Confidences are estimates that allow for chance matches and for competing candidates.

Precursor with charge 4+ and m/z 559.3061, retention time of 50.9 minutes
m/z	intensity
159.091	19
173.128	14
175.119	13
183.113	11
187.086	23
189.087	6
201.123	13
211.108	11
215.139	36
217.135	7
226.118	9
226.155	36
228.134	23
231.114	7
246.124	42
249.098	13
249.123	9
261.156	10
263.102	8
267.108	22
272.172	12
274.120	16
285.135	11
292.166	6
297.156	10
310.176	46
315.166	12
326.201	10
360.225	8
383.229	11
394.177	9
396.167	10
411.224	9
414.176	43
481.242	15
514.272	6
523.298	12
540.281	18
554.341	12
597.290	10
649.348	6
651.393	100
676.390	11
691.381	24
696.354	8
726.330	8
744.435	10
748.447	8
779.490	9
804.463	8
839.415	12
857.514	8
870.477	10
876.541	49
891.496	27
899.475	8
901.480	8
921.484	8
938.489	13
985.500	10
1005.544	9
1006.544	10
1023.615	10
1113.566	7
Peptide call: SWNQQHFALVFPKPPRPGK
Probability: 90%
Formula: C106H156N30O24 | Bond coverage: 6 of 18 | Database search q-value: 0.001 | Neutral mass: 2233.195 Da | Residues whose order the peaks leave open: S1-W2, N3-V10, P15-K19
Assigned peaks: 554.341 y5, 651.393 y6, 326.201 y6(2+), 779.490 y7, 876.541 y8, 1023.615 y9, 274.120 b2, 597.290 b10-18(2+), 246.124 a2, 159.091 immonium W

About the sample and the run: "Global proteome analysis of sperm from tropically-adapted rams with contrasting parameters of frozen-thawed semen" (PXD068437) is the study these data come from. Sample origin: Ovis aries. Recorded for this sample: strain: hair sheep. Enzyme used for proteolysis: trypsin. Instrument of acquisition: Q Exactive Plus.